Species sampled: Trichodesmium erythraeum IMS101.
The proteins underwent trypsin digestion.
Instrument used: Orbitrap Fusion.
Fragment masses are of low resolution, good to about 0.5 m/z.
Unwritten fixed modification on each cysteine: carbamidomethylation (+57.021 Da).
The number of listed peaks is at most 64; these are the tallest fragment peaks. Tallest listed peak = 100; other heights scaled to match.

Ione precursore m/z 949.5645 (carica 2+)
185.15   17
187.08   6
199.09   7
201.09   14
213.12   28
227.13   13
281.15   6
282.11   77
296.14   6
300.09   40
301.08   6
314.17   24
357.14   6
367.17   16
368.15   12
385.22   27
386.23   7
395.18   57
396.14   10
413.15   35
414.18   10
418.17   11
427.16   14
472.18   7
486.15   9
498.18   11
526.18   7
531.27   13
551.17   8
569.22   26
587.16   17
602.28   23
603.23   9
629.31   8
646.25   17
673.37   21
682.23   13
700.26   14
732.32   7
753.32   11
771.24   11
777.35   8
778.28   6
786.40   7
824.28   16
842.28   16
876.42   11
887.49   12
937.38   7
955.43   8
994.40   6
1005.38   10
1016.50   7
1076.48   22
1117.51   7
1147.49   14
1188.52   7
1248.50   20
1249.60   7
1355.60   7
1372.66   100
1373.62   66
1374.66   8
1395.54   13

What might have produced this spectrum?
IVSLIPSATETIAALGLTK, confident

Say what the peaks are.
a2: 185.15
b2: 213.12
b3-H2O: 282.11
b3: 300.09
a4: 385.22
b4-H2O: 395.18
b4-H2O M+1: 396.14
b4: 413.15
b4 M+1: 414.18
y4: 418.17
a5: 498.18
b5: 526.18
y5: 531.27
y6: 602.28
y6 M+1: 603.23
y13-H2O++: 629.31
y7: 673.37
a8: 753.32
y8: 786.40
y9: 887.49
y10: 1016.50
y11: 1117.51
y12: 1188.52
y14-NH3: 1355.60
y14: 1372.66
y14 M+1: 1373.62

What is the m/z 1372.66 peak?
The annotation at m/z 1372.66 is y14, which stands for the last 14 residues (PSATETIAALGLTK), charge 1+.